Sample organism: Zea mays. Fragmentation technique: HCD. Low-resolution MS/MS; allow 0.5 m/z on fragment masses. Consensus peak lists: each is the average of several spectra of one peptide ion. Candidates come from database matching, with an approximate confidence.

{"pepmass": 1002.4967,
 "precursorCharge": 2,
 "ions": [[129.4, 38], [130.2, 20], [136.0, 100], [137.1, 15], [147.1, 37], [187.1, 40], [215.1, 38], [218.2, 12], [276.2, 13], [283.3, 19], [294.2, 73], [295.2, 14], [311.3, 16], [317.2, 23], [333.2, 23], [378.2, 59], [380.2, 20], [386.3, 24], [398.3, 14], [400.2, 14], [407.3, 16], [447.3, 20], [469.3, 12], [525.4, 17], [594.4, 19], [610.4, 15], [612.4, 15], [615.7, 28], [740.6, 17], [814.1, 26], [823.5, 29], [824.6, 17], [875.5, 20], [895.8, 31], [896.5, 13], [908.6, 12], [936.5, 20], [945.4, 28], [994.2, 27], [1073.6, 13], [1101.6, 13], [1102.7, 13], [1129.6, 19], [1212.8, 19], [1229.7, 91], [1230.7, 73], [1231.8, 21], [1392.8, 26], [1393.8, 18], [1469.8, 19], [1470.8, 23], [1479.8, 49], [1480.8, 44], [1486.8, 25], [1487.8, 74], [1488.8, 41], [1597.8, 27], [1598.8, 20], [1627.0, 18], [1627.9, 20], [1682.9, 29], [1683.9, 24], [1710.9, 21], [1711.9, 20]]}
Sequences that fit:
  DVYFSYPTRPNEQIFK 99%
Modifications: none | Backbone bonds with an ion: 10 of 15 | Residues the ladder does not order: D1-V2, P7-R9, P10-E12
Peaks accounted for: immonium Y = 136.0, y1 = 147.1, a2 = 187.1, b2 = 215.1, y2-H2O = 276.2, y2 = 294.2, b3 = 378.2, y3 = 407.3, b4 = 525.4, b5-H2O = 594.4, b5 = 612.4, y10^2+ = 615.7, y12^2+ = 740.6, y13^2+ = 814.1, y7 = 875.5, y14^2+ = 895.8, b9 = 1129.6, y10 = 1229.7, y10 isotope = 1230.7, y11 = 1392.8, y11 isotope = 1393.8, b12 = 1469.8, y12 = 1479.8, y12 isotope = 1480.8, b13 = 1597.8, b13 isotope = 1598.8, y13 = 1627.0, y13 isotope = 1627.9, b14 = 1710.9, b14 isotope = 1711.9